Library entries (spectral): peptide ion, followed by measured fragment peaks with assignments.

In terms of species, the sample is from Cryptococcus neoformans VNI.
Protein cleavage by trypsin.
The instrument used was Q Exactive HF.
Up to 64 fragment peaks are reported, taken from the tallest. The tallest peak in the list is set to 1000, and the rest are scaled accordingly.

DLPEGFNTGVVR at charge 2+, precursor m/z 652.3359
	53.750:22
	56.209:20
	63.626:25
	70.066:522 (Imm-P)
	72.081:171 (Imm-V)
	73.172:21
	74.061:28 (Imm-T)
	84.045:35 (Imm-E-H2O)
	84.081:30
	86.094:35
	86.097:431 (Imm-L/I)
	91.575:20
	97.118:22
	101.071:29
	104.053:28
	110.071:32
	120.081:54 (Imm-F)
	129.102:75
	131.082:25
	136.076:64
	143.118:37
	147.113:27
	175.119:110 (y1)
	183.113:29
	185.129:46
	185.165:60
	187.144:28
	191.502:28
	199.108:153 (int PE-CO)
	201.123:677 (a2)
	211.108:29 (b2-H2O)
	213.159:42
	213.173:237
	213.186:234
	217.773:25
	227.103:418 (int PE)
	229.118:234 (b2)
	230.113:57
	242.150:40
	274.187:52 (y2)
	284.123:86 (int PEG)
	292.131:27
	321.242:23
	326.170:30 (b3)
	360.159:53
	403.198:53
	430.278:74 (y4)
	431.192:69 (int PEGF)
	442.261:25
	529.275:37 (y10-H2O++)
	538.280:1000 (y10++)
	645.368:115 (y6)
	754.512:23
	787.182:27
	792.432:27 (y7)
	796.159:25
	849.458:140 (y8)
Confidence: secure

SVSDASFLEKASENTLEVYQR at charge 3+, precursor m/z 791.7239
	51.816:28
	60.045:22 (a1)
	60.512:23
	69.046:25
	70.066:115
	72.081:252 (Imm-V)
	86.097:236 (Imm-L/I)
	87.056:53 (Imm-N)
	90.102:24
	99.399:28
	102.055:33 (Imm-E)
	120.081:63 (Imm-F)
	129.102:138
	136.076:96 (Imm-Y)
	147.113:53
	159.076:26 (int AS)
	159.113:1000 (a2)
	173.091:33
	175.119:117 (y1)
	183.149:27
	185.128:71
	187.108:549 (b2)
	189.087:28
	201.123:32 (int EV-CO)
	213.374:100
	213.387:370
	215.139:28 (int TL)
	228.134:34
	229.118:59 (int EV)
	235.107:35 (int SF)
	240.133:39
	243.133:78 (int LE)
	245.076:92
	259.092:84
	274.139:65 (b3)
	298.139:90
	303.177:46 (y2)
	314.170:48
	326.134:73
	342.238:47
	344.145:76
	358.160:63
	361.134:29 (int SDAS)
	371.154:36 (b4-H2O)
	389.165:55 (b4)
	417.244:39
	442.193:79 (b5-H2O)
	455.176:52
	460.202:36 (b5)
	466.240:107 (y3)
	473.187:64
	530.330:35
	556.836:47
	565.307:120 (y4)
	574.233:33
	602.228:113
	634.866:56
	694.349:85 (y5)
	730.444:50
	772.211:29
	807.433:28 (y6)
	983.590:51
	1095.516:28
	1281.971:25
Confidence: secure

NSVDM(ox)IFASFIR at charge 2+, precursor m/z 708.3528
	55.055:42
	70.066:278
	72.081:1000 (Imm-V)
	86.097:785 (Imm-L/I)
	87.056:90 (a1)
	101.071:71
	103.844:32
	104.053:60 (Imm-M)
	120.081:148 (Imm-F)
	129.102:73
	136.075:96
	147.113:76
	157.060:38
	171.149:36
	174.087:200 (a2)
	175.119:216 (y1)
	184.071:86 (b2-H2O)
	185.128:42
	187.107:41 (int SV)
	199.144:71
	199.180:78
	202.082:454 (b2)
	213.300:43
	213.308:52
	213.316:60
	213.325:57
	213.334:46
	213.782:53
	213.800:190
	213.804:190
	213.817:202
	213.829:183
	213.840:80
	213.858:34
	215.139:47
	227.175:60
	228.134:49
	246.460:31
	255.144:63
	260.196:39
	263.069:76 (int DM(ox))
	273.154:47 (a3)
	283.140:224 (b3-H2O)
	284.123:51 (b3-NH3)
	288.202:64 (y2)
	301.150:249 (b3)
	304.035:51
	311.170:32
	362.137:72 (int VDM(ox))
	376.153:45 (int DM(ox)I)
	399.148:50 (b4-NH3)
	416.176:114 (b4)
	435.271:98 (y3)
	458.250:37
	463.267:59
	522.304:198 (y4)
	546.185:46 (b5-NH3)
	563.209:65 (b5)
	593.341:285 (y5)
	612.296:32 (b6-CH4SO)
	648.303:46
	676.356:47 (parent-CH4SO++)
	740.408:334 (y6)
	853.489:69 (y7)
Confidence: secure

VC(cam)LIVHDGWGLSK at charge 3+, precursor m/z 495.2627
	55.055:49
	70.066:122
	72.081:1000 (Imm-V)
	84.045:50
	84.081:48 (Imm-K-NH3)
	86.097:464 (Imm-L/I)
	88.040:48 (Imm-D)
	101.071:174
	102.055:26
	110.071:63 (Imm-H)
	117.102:183
	120.081:94
	129.102:78 (y1-H2O)
	130.086:43 (y1-NH3)
	133.043:31 (Imm-C(cam))
	143.118:85 (int GL-CO)
	147.113:98 (y1)
	159.092:19 (Imm-W)
	171.112:46 (int GL)
	175.119:35
	181.061:74
	185.165:26
	199.071:72
	199.180:183 (int LI-CO)
	216.134:29 (y2-H2O)
	217.082:535
	223.108:36
	227.175:90 (int LI)
	232.111:73 (a2)
	233.165:163
	234.144:81 (y2)
	243.079:71
	245.076:275
	246.127:66 (int C(cam)L-CO)
	251.103:33
	260.106:156 (b2)
	261.159:93
	274.121:81 (int C(cam)L)
	276.134:34
	282.182:23
	284.140:28
	333.191:45
	355.221:41
	372.694:448
	387.205:66 (int C(cam)LI)
	389.218:41
	389.251:40
	404.250:18 (y4)
	412.197:64
	443.241:19
	450.221:36 (y8++)
	461.249:43
	499.754:61 (y9++)
	556.299:32 (y10++)
	578.284:24
	599.386:224
	612.841:102 (y11++)
	647.328:54
	648.340:27
	692.856:86 (y12++)
	706.372:18
	727.445:38
	744.381:211
	762.379:24 (y7)
Confidence: secure